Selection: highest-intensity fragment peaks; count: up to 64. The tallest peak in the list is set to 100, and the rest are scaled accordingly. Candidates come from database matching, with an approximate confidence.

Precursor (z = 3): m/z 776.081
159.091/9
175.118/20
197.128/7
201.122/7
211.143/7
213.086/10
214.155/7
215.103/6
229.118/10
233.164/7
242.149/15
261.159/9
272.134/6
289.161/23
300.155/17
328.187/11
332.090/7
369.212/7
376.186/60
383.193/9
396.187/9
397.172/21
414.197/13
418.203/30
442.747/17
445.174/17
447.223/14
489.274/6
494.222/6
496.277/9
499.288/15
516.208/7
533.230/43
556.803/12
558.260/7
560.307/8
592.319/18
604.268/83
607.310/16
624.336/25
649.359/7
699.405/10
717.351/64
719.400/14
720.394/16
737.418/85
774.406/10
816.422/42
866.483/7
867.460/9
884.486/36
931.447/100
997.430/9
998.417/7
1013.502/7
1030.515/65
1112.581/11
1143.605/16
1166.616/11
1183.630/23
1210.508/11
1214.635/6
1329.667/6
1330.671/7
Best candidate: QLD[+57.0215]PLIFLDALVDVLADENR
Est. probability: 0.90
Not ruled out: -
PTMs: carbamidomethylation on D3; Chemical formula: C104H168N26O34; Monoisotopic mass: 2325.2216 Da; Matched intensity: 84%; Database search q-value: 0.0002; Precursor neutral mass: 2325.221 Da; Order not shown by the fragments: Q1-L2, P4-L5
Labelled peaks: 175.118: y1+, 201.122: int. LD-CO, 211.143: int. PL, 214.155: a2+, 215.103: int. VD, 229.118: int. LD, 233.164: int. IF-CO, 242.149: b2+, 261.159: int. IF, 272.134: y2-NH3+, 289.161: y2+, 300.155: int. LDA, 328.187: int. LVD, 376.186: int. FLD, 383.193: int. LD[+57.0215]P, 396.187: b3-H2O+, 397.172: b3-NH3+, 414.197: b3+, 418.203: y3+, 447.223: int. FLDA, 489.274: int. IFLD, 494.222: b4-NH3+, 496.277: int. LD[+57.0215]PL, 516.208: y4-NH3+, 533.230: y4+, 604.268: y5+, 607.310: b5-NH3+, 624.336: b5+, 699.405: int. PLIFLD, 717.351: y6+, 719.400: b6-H2O+, 720.394: b6-NH3+, 737.418: b6+, 816.422: y7+, 866.483: b7-H2O+, 867.460: b7-NH3+, 884.486: b7+, 931.447: y8+, 1030.515: y9+, 1143.605: y10+, 1166.616: b10-NH3+, 1183.630: b10+, 1214.635: y11+, 1329.667: y12+, 1330.671: y12+ 13C

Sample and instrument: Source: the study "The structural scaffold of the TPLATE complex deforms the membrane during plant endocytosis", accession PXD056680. The analysed material came from Arabidopsis thaliana. Digested with trypsin.